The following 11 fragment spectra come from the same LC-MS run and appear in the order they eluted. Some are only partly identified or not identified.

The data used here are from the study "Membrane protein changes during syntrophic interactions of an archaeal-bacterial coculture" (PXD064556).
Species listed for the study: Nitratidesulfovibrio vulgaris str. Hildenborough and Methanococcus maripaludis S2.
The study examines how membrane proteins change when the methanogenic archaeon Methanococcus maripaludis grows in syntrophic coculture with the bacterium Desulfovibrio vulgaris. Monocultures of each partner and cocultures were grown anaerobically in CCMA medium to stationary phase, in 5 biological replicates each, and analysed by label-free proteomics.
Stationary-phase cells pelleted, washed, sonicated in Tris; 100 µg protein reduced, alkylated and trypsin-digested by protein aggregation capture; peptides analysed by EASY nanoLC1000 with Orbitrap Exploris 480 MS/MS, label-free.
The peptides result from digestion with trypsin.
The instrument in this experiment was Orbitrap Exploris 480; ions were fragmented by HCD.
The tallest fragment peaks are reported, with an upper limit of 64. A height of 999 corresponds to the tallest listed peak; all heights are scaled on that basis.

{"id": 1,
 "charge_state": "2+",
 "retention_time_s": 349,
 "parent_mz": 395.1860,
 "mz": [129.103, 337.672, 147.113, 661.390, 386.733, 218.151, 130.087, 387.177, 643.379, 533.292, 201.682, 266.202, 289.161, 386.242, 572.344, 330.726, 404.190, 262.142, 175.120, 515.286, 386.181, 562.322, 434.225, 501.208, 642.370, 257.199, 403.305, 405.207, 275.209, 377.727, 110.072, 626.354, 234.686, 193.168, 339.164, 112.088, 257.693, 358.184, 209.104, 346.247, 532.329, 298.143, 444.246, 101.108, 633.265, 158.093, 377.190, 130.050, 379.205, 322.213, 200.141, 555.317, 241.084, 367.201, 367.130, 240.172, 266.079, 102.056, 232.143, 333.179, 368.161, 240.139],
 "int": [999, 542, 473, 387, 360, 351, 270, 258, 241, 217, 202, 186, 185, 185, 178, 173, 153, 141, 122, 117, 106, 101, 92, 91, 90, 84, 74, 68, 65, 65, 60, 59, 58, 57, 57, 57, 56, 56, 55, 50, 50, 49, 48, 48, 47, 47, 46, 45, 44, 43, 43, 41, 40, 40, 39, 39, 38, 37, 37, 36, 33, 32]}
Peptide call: DGGRDGGR (fair)
Peak assignments:
175.120 y1
232.143 y2
289.161 y3
404.190 y4
337.672 y7++
386.181 b4
501.208 b5
158.093 y1-NH3
358.184 a4
112.088 imm(R-NH3)

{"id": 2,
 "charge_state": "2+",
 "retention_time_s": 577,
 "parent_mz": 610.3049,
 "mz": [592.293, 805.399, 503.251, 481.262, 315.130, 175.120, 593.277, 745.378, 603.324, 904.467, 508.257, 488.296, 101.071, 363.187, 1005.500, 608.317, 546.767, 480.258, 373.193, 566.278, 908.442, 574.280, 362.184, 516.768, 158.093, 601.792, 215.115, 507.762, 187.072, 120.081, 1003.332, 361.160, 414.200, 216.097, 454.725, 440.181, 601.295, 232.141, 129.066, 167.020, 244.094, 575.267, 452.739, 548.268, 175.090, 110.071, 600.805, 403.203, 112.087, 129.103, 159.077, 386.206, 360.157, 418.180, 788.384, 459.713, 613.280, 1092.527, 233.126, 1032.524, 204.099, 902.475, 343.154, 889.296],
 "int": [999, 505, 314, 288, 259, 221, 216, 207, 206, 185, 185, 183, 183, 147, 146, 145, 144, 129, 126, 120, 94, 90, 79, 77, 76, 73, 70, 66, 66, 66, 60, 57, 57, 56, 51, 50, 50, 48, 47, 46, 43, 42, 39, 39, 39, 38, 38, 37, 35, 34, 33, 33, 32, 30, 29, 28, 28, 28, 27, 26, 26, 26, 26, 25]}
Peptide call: SETPAAVSTSGGR (speculative)
Peak assignments:
175.120 y1
232.141 y2
902.475 y10
158.093 y1-NH3
215.115 y2-NH3
788.384 y9-NH3
601.295 parent-H2O++
601.792 parent-NH3++
112.087 imm(R-NH3)

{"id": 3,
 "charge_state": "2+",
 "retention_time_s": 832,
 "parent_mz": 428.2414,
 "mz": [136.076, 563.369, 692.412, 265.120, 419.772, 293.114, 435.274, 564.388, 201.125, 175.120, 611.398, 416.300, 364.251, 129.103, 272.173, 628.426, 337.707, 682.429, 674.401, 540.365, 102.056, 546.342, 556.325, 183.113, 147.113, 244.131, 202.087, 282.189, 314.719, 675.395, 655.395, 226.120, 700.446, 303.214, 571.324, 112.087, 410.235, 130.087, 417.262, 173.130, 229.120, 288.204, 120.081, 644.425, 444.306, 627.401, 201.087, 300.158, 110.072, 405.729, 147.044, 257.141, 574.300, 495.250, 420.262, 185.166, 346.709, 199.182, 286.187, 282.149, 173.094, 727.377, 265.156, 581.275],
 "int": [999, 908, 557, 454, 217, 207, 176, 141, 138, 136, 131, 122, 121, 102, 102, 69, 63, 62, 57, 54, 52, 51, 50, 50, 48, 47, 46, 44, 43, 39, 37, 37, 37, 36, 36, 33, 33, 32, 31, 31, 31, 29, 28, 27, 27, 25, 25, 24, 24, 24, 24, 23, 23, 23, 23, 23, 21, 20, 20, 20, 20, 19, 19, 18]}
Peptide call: no reliable match

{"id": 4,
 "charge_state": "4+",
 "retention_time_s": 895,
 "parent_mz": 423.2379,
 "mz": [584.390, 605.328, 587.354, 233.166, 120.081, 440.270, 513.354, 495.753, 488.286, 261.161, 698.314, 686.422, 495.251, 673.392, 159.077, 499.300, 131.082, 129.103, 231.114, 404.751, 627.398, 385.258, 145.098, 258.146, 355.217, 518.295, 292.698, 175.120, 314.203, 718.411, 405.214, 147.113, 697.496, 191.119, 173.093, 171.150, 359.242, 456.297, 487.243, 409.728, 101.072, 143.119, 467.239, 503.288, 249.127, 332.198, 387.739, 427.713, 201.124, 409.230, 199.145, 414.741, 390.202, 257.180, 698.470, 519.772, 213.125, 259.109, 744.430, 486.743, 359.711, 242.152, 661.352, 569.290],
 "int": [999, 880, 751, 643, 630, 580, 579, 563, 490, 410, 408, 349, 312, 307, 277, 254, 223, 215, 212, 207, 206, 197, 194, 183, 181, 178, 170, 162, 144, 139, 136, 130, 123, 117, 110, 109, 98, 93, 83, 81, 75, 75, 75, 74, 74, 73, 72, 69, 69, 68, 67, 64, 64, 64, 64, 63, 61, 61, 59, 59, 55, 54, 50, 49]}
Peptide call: VRPDDDIAVGALHRR (tentative); VRPDDDLAVGALHRR (speculative)
I/L variants: identical fragment masses.
Peak assignments (first sequence):
175.120 y1
355.217 y6++
404.751 y7++
440.270 y8++
698.314 b6
519.772 b10++
120.081 b2-NH3++

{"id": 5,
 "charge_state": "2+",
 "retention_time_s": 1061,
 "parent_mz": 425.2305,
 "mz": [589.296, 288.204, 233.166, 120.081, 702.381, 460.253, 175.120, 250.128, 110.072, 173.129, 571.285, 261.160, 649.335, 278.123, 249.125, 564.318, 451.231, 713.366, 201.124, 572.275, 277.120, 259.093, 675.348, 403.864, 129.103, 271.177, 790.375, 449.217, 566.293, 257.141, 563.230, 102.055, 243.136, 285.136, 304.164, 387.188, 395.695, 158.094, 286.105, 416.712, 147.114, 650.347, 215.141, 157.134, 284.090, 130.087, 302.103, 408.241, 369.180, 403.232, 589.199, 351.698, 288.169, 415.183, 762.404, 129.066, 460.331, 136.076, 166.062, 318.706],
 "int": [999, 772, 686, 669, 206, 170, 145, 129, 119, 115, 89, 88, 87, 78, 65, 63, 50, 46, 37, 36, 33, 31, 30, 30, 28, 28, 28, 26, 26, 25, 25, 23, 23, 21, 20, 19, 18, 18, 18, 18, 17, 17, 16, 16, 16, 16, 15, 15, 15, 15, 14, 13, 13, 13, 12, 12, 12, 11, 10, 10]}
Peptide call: FIEGDIR (firm)
PTMs: none
Precursor error: +8.5 ppm
Peak assignments:
175.120 y1
288.204 y2
403.232 y3
460.253 y4
589.296 y5
702.381 y6
351.698 y6++
261.160 b2
158.094 y1-NH3
271.177 y2-NH3
571.285 y5-H2O
572.275 y5-NH3
233.166 a2
416.712 parent-NH3++
215.141 int IE-CO
243.136 int IE
415.183 int IEGD
102.055 imm(E)
120.081 imm(F)

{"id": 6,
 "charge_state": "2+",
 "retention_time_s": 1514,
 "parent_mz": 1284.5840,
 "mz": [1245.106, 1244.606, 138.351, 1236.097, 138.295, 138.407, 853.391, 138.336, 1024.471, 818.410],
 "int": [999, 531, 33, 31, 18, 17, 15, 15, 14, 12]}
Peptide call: no reliable match

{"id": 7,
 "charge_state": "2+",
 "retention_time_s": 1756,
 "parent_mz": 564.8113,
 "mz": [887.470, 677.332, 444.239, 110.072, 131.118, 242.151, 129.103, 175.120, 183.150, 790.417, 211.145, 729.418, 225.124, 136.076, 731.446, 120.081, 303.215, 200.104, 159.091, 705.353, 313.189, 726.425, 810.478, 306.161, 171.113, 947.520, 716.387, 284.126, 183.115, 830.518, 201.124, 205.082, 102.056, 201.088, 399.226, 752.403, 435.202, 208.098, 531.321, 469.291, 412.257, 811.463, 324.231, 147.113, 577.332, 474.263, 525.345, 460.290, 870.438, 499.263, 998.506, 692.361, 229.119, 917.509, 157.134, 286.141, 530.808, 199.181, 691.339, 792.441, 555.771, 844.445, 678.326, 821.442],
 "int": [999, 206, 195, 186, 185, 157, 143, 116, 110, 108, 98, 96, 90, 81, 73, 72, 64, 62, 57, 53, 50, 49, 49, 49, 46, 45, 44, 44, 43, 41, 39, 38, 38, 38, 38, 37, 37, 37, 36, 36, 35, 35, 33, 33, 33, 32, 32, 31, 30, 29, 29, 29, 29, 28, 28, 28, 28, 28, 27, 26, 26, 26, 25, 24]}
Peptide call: LQPLLEEMR (good)
PTMs: none
Precursor error: +6.3 ppm
Peak assignments:
175.120 y1
306.161 y2
435.202 y3
677.332 y5
790.417 y6
887.470 y7
444.239 y7++
242.151 b2
870.438 y7-NH3
998.506 y8-NH3
499.263 y8-H2O++
225.124 b2-NH3
183.150 int PL-CO
211.145 int PL
324.231 int PLL
102.056 imm(E)
Likely interfering peptide: EAVVSLAATLR/2 at m/z 565.34, with b2 201.088, b4 399.226, y4 460.290, y7 731.446, y8 830.518

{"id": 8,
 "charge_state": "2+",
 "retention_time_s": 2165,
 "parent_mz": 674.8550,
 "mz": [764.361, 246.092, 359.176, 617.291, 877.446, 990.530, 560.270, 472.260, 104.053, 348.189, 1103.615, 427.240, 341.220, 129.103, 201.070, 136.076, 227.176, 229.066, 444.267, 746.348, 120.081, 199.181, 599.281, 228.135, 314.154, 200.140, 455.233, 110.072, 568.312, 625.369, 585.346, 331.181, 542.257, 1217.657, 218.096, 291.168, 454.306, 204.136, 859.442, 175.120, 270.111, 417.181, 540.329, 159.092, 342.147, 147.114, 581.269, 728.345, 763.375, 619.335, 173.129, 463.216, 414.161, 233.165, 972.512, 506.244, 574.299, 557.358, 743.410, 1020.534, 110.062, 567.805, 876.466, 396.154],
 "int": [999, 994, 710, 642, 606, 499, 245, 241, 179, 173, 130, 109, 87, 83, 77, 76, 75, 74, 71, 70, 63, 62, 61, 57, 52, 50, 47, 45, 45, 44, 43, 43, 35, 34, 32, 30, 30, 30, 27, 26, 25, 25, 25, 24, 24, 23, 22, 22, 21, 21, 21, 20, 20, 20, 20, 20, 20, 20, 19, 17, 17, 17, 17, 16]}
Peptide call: MNINSIKPDFK(+42.01) (speculative); MNINSIK(+42.01)PDFK (speculative)
The site of the modification is ambiguous.
Peak assignments (first sequence):
990.530 y8
1103.615 y9
1217.657 y10
246.092 b2
359.176 b3
972.512 y8-H2O
229.066 b2-NH3
342.147 b3-NH3
218.096 a2
331.181 a3
104.053 imm(M)
120.081 imm(F)

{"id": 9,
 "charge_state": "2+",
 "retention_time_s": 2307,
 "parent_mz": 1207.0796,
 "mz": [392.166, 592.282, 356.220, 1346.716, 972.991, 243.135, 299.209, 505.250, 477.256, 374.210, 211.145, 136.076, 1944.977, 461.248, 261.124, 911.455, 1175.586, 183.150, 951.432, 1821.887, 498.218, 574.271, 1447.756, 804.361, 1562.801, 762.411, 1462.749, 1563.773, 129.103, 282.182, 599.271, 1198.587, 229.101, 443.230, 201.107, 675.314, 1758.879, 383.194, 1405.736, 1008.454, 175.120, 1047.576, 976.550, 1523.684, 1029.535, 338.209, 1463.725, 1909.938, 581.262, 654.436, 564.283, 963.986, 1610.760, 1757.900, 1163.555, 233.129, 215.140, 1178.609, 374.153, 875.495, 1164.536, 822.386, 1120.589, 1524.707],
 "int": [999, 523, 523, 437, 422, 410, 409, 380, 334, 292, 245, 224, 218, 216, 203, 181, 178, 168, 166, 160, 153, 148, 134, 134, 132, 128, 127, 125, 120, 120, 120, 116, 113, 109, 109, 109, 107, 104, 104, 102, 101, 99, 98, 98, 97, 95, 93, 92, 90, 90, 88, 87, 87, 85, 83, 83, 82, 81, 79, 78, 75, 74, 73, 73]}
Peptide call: unknown

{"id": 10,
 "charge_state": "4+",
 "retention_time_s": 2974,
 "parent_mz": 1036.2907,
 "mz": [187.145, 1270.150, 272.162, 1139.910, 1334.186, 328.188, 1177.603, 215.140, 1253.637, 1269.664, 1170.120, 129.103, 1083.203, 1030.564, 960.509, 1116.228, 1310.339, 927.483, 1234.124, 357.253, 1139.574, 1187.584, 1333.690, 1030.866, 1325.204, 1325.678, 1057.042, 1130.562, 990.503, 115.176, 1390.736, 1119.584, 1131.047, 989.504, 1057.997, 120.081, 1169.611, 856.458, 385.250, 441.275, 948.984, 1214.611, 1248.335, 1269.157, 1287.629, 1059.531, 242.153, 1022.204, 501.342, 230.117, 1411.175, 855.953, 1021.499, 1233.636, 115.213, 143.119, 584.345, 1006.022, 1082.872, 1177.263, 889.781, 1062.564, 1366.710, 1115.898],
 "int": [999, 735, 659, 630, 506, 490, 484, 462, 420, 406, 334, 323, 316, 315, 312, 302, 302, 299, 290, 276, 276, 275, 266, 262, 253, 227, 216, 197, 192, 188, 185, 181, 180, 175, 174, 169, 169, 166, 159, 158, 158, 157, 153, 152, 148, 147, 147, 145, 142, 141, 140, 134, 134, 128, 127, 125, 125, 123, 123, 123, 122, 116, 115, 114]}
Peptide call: unknown

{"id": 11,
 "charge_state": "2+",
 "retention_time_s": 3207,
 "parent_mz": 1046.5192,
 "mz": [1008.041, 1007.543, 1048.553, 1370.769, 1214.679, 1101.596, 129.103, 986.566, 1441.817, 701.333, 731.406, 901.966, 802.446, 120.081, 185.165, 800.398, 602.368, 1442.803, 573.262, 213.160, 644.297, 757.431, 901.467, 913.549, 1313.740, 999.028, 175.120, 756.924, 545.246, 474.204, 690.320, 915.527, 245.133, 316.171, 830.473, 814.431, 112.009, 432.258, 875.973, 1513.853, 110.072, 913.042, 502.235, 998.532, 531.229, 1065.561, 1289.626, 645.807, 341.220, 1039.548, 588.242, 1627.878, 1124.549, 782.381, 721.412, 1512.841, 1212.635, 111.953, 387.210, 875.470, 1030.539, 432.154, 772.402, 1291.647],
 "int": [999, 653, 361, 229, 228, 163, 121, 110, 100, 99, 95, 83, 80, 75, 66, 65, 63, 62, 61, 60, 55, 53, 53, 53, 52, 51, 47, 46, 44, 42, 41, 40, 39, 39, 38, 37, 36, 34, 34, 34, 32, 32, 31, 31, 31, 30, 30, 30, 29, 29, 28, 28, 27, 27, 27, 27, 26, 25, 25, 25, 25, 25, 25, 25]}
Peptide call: no peptide assigned